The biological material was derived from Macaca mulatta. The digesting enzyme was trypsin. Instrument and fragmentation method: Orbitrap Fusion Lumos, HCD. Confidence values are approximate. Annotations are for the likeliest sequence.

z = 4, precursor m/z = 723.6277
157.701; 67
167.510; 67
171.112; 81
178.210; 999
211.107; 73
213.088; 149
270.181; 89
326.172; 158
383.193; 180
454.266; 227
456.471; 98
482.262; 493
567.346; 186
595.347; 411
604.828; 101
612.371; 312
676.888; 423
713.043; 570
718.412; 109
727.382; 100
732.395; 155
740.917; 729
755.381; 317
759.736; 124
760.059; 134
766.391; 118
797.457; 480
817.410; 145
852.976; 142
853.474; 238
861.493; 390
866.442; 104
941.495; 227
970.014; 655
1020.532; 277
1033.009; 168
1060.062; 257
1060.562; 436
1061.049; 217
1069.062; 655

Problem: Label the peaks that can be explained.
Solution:
- y10^2+, 612.371
- y11^2+ +E, 676.888
- y12^2+ +Q, 740.917
- y13^2+ +L, 797.457
- y14^2+ +Q, 861.493
- y15^2+ +C[Carbamidomethyl], 941.495
- y16^2+ +G, 970.014
- y17^2+ +T, 1020.532
- y18^2+ +P, 1069.062
- y18^3+, 713.043
- y19^3+ +C[Carbamidomethyl], 766.391
- b2 +PD, 213.088
- b3 +L, 326.172
- b4 +G, 383.193
- b5 +V, 482.262
- b6 +L, 595.347
- b7 +C[Carbamidomethyl], 755.381
- y12-NH3^2+, 732.395
- y14-NH3^2+, 852.976
- y18-H2O^2+, 1060.062
- y18-NH3^2+, 1060.562
- a5, 454.266
- a7, 727.382
- LG internal, 171.112
- LGV internal, 270.181
- y14-NH3^2+ isotope, 853.474

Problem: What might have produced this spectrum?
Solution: PDLGVLC[Carbamidomethyl]PTGC[Carbamidomethyl]QLQEALLQQERPIR
Posterior probability: 0.99